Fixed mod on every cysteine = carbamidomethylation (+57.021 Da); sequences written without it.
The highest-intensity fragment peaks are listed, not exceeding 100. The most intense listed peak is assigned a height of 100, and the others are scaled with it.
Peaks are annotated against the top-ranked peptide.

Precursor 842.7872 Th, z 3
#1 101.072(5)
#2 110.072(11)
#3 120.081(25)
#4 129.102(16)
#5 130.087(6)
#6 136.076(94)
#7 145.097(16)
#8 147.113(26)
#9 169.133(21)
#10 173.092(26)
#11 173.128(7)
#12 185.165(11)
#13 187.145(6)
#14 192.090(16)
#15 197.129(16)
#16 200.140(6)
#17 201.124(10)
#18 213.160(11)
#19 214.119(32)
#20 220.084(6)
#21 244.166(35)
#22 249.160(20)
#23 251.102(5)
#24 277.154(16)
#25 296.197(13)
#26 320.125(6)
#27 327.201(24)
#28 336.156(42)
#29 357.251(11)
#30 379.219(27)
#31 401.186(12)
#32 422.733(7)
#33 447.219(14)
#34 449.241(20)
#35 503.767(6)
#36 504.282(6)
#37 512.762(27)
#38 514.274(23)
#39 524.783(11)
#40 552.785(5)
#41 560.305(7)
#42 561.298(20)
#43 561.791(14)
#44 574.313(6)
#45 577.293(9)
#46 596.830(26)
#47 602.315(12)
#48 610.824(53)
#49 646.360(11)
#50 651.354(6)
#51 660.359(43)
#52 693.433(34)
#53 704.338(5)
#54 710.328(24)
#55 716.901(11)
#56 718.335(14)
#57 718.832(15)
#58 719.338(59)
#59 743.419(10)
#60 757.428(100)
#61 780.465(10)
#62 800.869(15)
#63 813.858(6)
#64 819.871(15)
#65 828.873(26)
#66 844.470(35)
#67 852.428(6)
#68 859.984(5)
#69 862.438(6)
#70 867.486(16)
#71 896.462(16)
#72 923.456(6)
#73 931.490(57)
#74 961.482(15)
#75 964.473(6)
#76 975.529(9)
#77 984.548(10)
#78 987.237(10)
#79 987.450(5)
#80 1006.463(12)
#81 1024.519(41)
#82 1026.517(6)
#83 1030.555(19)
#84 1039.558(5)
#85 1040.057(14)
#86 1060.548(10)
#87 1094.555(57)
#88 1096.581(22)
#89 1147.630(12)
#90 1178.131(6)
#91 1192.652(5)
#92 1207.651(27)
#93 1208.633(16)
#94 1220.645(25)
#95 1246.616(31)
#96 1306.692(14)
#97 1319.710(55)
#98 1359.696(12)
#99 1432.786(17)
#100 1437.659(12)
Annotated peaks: 147.113 y1; 244.166 y2; 357.251 y3; 504.282 y4; 757.428 y7; 379.219 y7^2+; 422.733 y8^2+; 931.490 y9; 1094.555 y10; 1207.651 y11; 975.529 y17^2+; 1039.558 y18^2+; 173.092 b2; 336.156 b3; 449.241 b4; 577.293 b5; 896.462 b7; 1024.519 b8; 512.762 b8^2+; 1220.645 b10; 610.824 b10^2+; 1319.710 b11; 660.359 b11^2+; 1432.786 b12; 716.901 b12^2+; 129.102 y1-H2O; 130.087 y1-NH3; 693.433 y7-CH4SO; 780.465 y8-CH4SO; 1030.555 y18-H2O^2+; 602.315 b10-NH3^2+; 651.354 b11-H2O^2+; 145.097 a2; 1192.652 a10; 169.133 int PV-CO; 185.165 int VI-CO; 197.129 int PV; 213.160 int VI; 249.160 int YL-CO; 251.102 int YS; 277.154 int YL; 296.197 int PVV; 401.186 int PGVM(ox); 101.072 Q immonium; 136.076 Y immonium
Top hit: TAYLQYRQPVVIYSSPGVM(ox)LPK (prob. 99%)
Modified residues: oxidation on M19 | Share of listed intensity explained: 59% | Bond coverage: 16 of 21 | Protein: Carnitine O-acetyltransferase (CRAT, P43155) | Protein positions: 105-126 | Observed mass: 2525.340 Da

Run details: Species: Homo sapiens. Sample conditions: method: Q Exactive, LC-MS/MS. Proteolytic enzyme: trypsin. The spectra were recorded with HCD fragmentation.